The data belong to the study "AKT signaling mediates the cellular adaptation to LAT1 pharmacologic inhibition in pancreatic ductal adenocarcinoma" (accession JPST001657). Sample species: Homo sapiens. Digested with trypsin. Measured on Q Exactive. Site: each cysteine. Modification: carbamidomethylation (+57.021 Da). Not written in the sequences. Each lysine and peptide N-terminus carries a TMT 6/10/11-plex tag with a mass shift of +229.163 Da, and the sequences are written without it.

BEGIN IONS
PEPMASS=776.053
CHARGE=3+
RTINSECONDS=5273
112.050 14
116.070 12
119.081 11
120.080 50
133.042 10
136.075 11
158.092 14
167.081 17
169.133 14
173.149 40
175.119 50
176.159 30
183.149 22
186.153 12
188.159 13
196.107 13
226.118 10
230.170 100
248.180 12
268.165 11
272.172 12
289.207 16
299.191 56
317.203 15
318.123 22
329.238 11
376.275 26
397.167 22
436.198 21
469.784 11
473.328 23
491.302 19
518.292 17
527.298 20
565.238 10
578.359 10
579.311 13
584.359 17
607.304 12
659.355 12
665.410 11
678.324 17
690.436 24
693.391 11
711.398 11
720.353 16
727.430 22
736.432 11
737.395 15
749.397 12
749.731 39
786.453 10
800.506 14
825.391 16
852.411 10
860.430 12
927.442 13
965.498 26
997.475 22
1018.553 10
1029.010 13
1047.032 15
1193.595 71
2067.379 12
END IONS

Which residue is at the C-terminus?
R, that is, arginine.

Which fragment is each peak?
175.119 -> y1 | 436.198 -> y3 | 565.238 -> y4 | 678.324 -> y5 | 825.391 -> y6 | 997.475 -> y8 | 1193.595 -> y10 | 860.430 -> y15^2 | 965.498 -> y17^2 | 397.167 -> b1 | 607.304 -> b3 | 158.092 -> y1-NH3 | 318.123 -> y2-NH3 | 518.292 -> b8-H3PO4^2 | 579.311 -> a3 | 268.165 -> int PLG | 120.080 -> imm(F) | 133.042 -> imm(C(cam)) | 230.170 -> cleaved tag

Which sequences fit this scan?
S(+79.97)PLGPTRDPVATFLETCR
Estimated confidence: firm, 98%

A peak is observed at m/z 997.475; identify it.
m/z 997.475 is identified as y8, representing the last 8 residues (ATFLETCR), charge 1+.

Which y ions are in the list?
y1, y3, y4, y5, y6, y8, y10, y15 and y17.

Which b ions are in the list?
b1 and b3.

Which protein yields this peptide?
Fanconi anemia core complex-associated protein 100 (FAAP100, Q0VG06), residues 667 to 684.